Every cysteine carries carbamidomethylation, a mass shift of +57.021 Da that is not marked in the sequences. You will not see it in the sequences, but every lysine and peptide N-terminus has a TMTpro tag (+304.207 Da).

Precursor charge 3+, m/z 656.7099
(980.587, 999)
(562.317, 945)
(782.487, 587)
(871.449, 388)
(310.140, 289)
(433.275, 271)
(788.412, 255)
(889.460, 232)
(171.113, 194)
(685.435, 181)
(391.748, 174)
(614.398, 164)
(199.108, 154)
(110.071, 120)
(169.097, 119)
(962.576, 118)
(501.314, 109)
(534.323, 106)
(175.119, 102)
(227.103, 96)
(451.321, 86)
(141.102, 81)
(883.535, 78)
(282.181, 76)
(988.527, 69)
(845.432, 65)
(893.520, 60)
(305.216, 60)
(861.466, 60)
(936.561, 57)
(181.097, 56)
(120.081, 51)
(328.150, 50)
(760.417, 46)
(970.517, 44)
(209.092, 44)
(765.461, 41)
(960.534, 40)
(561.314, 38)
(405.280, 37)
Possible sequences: {"QEPETVPTPALLNVR": "very strong"}
Calculated monoisotopic mass: 1967.1012 Da
Error: +3.4 ppm
Matched intensity: 93%
Protein's organism: Homo sapiens
Observed mass: 1967.108 Da
Order not fixed by the main ion series: P3-E4, L12-V14
Ion assignments: 175.119 y1; 501.314 y4; 614.398 y5; 685.435 y6; 782.487 y7; 391.748 y7 2+; 883.535 y8; 980.587 y9; 433.275 b1; 562.317 b2; 788.412 b4; 889.460 b5; 988.527 b6; 765.461 y7-NH3; 962.576 y9-H2O; 871.449 b5-H2O; 970.517 b6-H2O; 405.280 a1; 534.323 a2; 760.417 a4; 861.466 a5; 960.534 a6; 141.102 int(PA-CO); 169.097 int(PA); 171.113 int(PT-CO); 181.097 int(PT-H2O); 199.108 int(PT); 209.092 int(EP-H2O); 227.103 int(EP); 282.181 int(PAL); 310.140 int(PET-H2O); 328.150 int(PET); 305.216 tag ion

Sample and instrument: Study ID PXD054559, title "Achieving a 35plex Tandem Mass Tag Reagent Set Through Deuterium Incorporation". In terms of species, the sample is from Homo sapiens. Experimental condition: material: cells. For digestion, trypsin was used. The experiment used HCD for fragmentation.